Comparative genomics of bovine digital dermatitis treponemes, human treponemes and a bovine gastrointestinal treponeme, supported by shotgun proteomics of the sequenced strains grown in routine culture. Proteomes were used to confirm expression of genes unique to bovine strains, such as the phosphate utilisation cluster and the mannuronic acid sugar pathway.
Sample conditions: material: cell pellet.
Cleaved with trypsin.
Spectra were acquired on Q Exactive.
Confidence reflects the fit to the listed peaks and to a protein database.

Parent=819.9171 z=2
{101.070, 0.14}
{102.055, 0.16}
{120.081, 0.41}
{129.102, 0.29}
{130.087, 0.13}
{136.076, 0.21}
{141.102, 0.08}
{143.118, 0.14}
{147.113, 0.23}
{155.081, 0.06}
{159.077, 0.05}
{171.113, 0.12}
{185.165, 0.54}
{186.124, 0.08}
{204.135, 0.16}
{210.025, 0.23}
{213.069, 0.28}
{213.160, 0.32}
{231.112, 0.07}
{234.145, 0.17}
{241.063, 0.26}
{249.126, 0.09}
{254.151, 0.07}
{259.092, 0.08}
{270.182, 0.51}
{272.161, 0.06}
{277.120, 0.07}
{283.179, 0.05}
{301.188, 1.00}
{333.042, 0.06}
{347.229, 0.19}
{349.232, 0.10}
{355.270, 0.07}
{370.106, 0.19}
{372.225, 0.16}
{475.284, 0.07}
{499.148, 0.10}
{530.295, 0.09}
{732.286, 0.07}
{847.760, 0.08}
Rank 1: VLGLTFESMMSAAPGK
Reliability: 90%
PTMs: none
Molecular formula: C72H119N17O22S2
Error: +2.4 ppm
Bond coverage: 7 of 15
Residues the ladder does not order: V1-L2, L4-M10, S11-A12
Assignments:
{101.070, 0.14} (?)
{102.055, 0.16} (E immonium)
{120.081, 0.41} (F immonium)
{129.102, 0.29} (y1-H2O)
{130.087, 0.13} (y1-NH3)
{136.076, 0.21} (?)
{141.102, 0.08} (?)
{143.118, 0.14} (internal LG-CO)
{147.113, 0.23} (y1)
{155.081, 0.06} (internal PG)
{159.077, 0.05} (internal SA)
{171.113, 0.12} (internal LG)
{185.165, 0.54} (a2)
{186.124, 0.08} (y2-H2O)
{204.135, 0.16} (y2)
{210.025, 0.23} (?)
{213.069, 0.28} (?)
{213.160, 0.32} (b2)
{231.112, 0.07} (internal TF-H2O)
{234.145, 0.17} (?)
{241.063, 0.26} (?)
{249.126, 0.09} (internal TF)
{254.151, 0.07} (internal GLT-H2O)
{259.092, 0.08} (?)
{270.182, 0.51} (b3)
{272.161, 0.06} (internal GLT)
{277.120, 0.07} (internal FE)
{283.179, 0.05} (y3-H2O)
{301.188, 1.00} (y3)
{333.042, 0.06} (?)
{347.229, 0.19} (?)
{349.232, 0.10} (?)
{355.270, 0.07} (?)
{370.106, 0.19} (?)
{372.225, 0.16} (y4)
{475.284, 0.07} (?)
{499.148, 0.10} (?)
{530.295, 0.09} (y6)
{732.286, 0.07} (?)
{847.760, 0.08} (?)